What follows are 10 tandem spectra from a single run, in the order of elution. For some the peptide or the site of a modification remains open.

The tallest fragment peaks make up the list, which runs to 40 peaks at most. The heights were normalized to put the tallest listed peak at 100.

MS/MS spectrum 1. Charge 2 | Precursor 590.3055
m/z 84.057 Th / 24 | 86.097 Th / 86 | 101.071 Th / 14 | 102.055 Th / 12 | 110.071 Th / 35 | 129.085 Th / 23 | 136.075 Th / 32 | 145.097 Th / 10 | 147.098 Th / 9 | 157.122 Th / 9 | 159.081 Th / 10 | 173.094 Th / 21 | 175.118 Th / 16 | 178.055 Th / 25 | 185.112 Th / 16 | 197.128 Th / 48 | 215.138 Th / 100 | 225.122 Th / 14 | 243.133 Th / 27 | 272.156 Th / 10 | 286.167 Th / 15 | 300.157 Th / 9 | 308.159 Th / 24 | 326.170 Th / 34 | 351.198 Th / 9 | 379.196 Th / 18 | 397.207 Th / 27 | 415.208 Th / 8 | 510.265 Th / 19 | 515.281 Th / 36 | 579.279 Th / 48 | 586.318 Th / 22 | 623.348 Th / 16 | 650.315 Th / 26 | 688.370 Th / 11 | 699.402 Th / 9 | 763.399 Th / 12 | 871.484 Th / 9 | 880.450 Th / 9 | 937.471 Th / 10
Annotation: y1 175.118, y4 510.265, y5 623.348, y7 937.471, b2 243.133, b2-H2O 225.122, a2 215.138, imm L/I 86.097, imm Q 101.071, imm E 102.055, imm Y 136.075
Call: LEQE[+57.0215]IATYR
Probability correct: 35%
Next best: [+57.0215]-LEQEIATYR (25%); LE[+57.0215]QEIATYR (10%)
The fragments leave the site open.

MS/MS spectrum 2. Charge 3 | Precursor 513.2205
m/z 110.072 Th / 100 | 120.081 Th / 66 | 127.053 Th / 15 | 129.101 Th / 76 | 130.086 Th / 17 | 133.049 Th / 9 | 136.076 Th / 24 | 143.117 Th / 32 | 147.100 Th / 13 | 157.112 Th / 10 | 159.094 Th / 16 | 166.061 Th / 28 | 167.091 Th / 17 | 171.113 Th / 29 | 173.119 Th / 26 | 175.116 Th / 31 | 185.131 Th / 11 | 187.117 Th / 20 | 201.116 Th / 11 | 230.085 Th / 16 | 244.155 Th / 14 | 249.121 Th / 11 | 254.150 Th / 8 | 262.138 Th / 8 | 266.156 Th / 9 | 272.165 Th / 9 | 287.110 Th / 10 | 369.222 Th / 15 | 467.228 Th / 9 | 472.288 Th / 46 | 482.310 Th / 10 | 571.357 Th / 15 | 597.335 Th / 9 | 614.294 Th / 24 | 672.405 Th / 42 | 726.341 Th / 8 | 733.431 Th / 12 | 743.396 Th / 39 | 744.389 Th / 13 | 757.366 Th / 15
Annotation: none made
Call: no peptide assigned

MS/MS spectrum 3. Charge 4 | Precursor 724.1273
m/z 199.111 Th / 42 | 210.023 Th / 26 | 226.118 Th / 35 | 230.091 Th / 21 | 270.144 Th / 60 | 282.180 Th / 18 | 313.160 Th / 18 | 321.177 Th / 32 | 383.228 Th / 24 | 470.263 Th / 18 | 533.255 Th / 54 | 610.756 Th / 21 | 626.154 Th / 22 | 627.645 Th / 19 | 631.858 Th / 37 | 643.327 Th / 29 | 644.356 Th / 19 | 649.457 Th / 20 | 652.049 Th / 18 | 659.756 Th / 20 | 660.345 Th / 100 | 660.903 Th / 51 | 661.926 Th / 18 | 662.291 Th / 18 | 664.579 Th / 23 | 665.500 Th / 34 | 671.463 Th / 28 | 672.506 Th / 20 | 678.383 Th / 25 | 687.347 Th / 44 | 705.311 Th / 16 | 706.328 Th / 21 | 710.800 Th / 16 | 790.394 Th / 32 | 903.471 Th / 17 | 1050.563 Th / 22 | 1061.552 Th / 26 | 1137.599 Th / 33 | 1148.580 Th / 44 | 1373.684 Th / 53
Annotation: y3 321.177, y5 533.255, y6 662.291, y7 790.394, y8 903.471, y10 1061.552, y11 1148.580, y13 1373.684, y13 2+ 687.347, b2 199.111, b3 270.144, b4 383.228, b5 470.263, PAL internal 282.180
Call: TPALSPQRPLTTQQPQSGTLKEPDSSK isolated at M+1
Probability correct: 35%
Next best: TPALSPQRPLTTQQ[+0.9840]PQSGTLKEPDSSK (15%); TPALSPQ[+0.9840]RPLTTQQPQSGTLKEPDSSK (15%); TPALSPQRPLTTQ[+0.9840]QPQSGTLKEPDSSK (15%)
From protein: Synapsin-2 (Syn2, Q64332)

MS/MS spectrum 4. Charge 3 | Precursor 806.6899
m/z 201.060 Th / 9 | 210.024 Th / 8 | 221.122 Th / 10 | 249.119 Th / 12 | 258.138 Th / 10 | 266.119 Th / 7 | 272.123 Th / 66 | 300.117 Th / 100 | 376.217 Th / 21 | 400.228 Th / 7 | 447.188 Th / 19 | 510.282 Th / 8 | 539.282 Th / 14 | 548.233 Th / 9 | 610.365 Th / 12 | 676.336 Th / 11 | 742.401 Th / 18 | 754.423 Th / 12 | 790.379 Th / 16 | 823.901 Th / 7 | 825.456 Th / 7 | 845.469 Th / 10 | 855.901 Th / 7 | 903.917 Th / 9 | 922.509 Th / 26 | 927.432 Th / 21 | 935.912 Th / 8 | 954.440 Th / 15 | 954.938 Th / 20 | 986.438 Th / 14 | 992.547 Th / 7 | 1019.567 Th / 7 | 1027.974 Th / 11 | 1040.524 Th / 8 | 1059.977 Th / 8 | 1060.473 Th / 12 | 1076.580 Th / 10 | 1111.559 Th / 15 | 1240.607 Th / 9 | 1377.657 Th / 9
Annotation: y3 376.217, y4 539.282, y5 676.336, y6 790.379, y7 927.432, y8 1040.524, y9 1111.559, y10 1240.607, y11 1377.657, y14 2+ 855.901, y15 2+ 935.912, y16 2+ 986.438, y17 2+ 1059.977, b3 300.117, b4 447.188, b5 548.233, y14-CH4SO 2+ 823.901, y15-CH4SO 2+ 903.917, y16-CH4SO 2+ 954.440, y17-CH4SO 2+ 1027.974, a3 272.123, y16-CH4SO 2+ iso1 954.938, y17 2+ iso1 1060.473
Call: [+27.9949]-GDVFTC[+57.0215]SVM[+15.9949]HEALHNHYTQK
Probability correct: 90%
Formula: C103H152N30O34S2
Share of listed intensity explained: 70%

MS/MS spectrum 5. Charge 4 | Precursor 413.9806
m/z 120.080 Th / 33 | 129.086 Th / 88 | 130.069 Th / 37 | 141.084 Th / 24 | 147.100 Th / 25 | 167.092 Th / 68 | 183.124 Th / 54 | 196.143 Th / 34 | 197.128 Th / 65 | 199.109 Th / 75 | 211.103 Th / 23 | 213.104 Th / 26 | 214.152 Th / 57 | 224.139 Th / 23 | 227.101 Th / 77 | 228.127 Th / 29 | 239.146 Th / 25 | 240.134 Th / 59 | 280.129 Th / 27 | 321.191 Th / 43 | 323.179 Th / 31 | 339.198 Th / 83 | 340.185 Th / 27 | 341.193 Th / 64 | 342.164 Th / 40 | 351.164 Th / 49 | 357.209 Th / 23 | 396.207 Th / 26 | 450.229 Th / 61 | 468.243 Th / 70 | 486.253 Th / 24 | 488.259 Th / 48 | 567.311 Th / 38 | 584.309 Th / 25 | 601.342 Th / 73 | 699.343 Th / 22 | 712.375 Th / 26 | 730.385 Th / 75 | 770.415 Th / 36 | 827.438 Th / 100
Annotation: y2 341.193, y3 488.259, y4 601.342, y5 730.385, y6 827.438, b3 357.209, b4 486.253, y2-H2O 323.179, y5-H2O 712.375, b2-H2O 240.134, b3-H2O 339.198, b3-NH3 340.185, b4-H2O 468.243, b5-H2O 567.311, PE internal 227.101, imm F 120.080
Call: EKVEVQLPELFH[+57.0215]K
Probability correct: 70%

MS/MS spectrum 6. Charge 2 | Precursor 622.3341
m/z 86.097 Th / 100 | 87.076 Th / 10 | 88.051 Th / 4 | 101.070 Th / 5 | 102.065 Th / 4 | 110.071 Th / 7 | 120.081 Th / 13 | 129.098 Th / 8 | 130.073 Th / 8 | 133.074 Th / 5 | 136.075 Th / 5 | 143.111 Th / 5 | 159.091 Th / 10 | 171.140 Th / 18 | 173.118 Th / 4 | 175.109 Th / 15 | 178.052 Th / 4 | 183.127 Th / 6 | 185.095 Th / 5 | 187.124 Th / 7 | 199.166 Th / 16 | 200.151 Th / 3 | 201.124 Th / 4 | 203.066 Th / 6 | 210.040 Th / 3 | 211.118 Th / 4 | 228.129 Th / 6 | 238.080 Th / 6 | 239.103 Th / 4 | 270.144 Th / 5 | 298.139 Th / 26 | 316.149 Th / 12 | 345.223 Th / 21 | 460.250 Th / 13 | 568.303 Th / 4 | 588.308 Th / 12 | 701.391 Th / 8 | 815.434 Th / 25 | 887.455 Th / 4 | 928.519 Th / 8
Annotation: y3 345.223, y4 460.250, y5 588.308, y6 701.391, y7 815.434, y8 928.519, b2 203.066, b3 316.149, b3-H2O 298.139, SL internal 201.124, imm L/I 86.097, imm Q 101.070
Call: DSLINLQN[+0.9840]GIR
Probability correct: 99%
Formula: C52H90N16O19
Share of listed intensity explained: 55%
From protein: Protein Aster-B (Gramd1b, Q80TI0)

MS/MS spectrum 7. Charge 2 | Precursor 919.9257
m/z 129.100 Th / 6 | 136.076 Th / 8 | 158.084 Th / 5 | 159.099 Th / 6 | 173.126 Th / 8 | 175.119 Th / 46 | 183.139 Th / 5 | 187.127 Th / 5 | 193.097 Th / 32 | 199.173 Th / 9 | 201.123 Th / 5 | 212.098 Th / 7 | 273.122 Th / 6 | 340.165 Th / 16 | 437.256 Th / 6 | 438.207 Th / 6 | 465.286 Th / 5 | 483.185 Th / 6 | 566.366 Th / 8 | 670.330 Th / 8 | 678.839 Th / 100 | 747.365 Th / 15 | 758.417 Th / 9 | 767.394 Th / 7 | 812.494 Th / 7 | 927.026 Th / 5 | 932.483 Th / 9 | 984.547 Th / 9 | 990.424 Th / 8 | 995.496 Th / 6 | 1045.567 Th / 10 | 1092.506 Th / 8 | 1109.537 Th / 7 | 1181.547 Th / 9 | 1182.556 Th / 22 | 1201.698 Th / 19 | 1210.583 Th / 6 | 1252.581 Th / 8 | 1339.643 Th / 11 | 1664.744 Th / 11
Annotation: y1 175.119, y7 990.424, y10 2+ 678.839, b3 483.185, b8 1092.506, b12 1664.744, y2-NH3 273.122, y10-NH3 1339.643, y10-NH3 2+ 670.330, a1 193.097, a2 340.165, imm Y 136.076
Call: [+57.0215]-YFDPLRNEYFFDR
Probability correct: 20%
Next best: YFD[+57.0215]PLRNEYFFDR (15%)
The fragments leave the site open.

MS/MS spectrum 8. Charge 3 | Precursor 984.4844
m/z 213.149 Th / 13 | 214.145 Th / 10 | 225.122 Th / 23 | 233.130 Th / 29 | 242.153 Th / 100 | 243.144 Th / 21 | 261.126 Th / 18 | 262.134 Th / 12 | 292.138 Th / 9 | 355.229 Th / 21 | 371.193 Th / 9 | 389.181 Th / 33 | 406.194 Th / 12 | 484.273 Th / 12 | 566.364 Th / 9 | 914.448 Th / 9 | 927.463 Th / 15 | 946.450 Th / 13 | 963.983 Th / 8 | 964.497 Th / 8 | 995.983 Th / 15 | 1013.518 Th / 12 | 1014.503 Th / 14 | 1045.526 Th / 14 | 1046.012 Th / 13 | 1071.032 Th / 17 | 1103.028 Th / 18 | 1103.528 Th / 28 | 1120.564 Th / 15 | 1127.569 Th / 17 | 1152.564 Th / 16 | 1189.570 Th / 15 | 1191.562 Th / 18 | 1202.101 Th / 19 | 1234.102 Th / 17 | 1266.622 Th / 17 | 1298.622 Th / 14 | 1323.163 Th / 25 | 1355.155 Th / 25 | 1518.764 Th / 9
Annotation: y10 1191.562, y16 2+ 946.450, y17 2+ 995.983, y18 2+ 1045.526, y19 2+ 1103.028, y20 2+ 1152.564, y21 2+ 1234.102, y22 2+ 1298.622, y23 2+ 1355.155, b2 242.153, b3 355.229, b4 484.273, y10-CH4SO 1127.569, y16-CH4SO 2+ 914.448, y17-CH4SO 2+ 963.983, y18-CH4SO 2+ 1013.518, y20-CH4SO 2+ 1120.564, y21-CH4SO 2+ 1202.101, y22-CH4SO 2+ 1266.622, y23-CH4SO 2+ 1323.163, b2-NH3 225.122, b19-H2O 2+ 1071.032, QLE internal 371.193, LEY internal 406.194, y19 2+ iso1 1103.528
Call: LQLEYVDVVFANRPDSNTPM[+15.9949]EEIVR isolated at M+1
Probability correct: 90%
Formula: C129H204N34O43S
Share of listed intensity explained: 68%
From protein: Voltage-gated potassium channel subunit beta-1 (Kcnab1, P63143)

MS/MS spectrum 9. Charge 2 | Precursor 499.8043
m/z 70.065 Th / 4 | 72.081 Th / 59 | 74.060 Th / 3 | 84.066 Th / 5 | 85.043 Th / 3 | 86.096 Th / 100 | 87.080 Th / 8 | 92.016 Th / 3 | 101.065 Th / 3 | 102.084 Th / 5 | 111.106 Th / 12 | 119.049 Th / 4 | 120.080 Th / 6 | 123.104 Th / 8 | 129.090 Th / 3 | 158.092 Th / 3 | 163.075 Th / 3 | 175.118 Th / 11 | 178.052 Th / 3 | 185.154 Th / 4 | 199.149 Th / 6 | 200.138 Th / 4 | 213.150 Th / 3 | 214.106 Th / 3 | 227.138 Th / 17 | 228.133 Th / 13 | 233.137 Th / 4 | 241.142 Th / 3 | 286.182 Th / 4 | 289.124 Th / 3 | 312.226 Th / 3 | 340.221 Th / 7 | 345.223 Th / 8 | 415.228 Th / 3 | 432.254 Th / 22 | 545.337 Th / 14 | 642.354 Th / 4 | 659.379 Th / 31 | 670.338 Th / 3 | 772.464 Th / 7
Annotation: y1 175.118, y3 345.223, y4 432.254, y5 545.337, y6 659.379, y7 772.464, b2 227.138, b3 340.221, y1-NH3 158.092, y4-NH3 415.228, y6-NH3 642.354, a3 312.226, IN-CO internal 200.138, IN internal 228.133, imm V 72.081, imm L/I 86.096
Call: [+27.9949]-VVINISGLR
Probability correct: 90%
Formula: C44H79N13O13
Share of listed intensity explained: 74%

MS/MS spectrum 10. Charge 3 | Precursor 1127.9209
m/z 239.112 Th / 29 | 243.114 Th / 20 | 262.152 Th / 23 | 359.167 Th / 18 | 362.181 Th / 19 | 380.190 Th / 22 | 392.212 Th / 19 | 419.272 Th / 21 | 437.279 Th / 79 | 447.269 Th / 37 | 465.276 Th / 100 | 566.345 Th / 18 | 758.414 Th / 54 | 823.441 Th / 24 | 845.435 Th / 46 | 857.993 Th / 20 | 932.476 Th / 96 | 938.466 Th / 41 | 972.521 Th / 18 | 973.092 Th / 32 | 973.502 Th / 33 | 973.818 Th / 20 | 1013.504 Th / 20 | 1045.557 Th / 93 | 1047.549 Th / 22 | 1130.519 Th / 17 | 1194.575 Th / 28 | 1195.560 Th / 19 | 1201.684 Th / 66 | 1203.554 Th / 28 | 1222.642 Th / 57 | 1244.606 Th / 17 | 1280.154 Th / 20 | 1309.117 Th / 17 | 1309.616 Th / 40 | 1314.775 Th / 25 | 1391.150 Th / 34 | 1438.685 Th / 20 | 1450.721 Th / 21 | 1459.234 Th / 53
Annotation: none made
Call: unidentified

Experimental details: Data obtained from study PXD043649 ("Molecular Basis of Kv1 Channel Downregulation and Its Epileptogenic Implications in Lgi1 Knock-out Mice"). Origin (species): Mus musculus. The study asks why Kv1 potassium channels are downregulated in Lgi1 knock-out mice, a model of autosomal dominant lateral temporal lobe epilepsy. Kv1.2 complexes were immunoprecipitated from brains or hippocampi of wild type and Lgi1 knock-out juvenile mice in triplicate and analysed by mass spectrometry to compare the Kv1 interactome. Sample details: extract: anti-Kv1.2 immunoprecipitate (CHAPS-solubilised). Proteolysis: trypsin. The measurements were made on Q Exactive.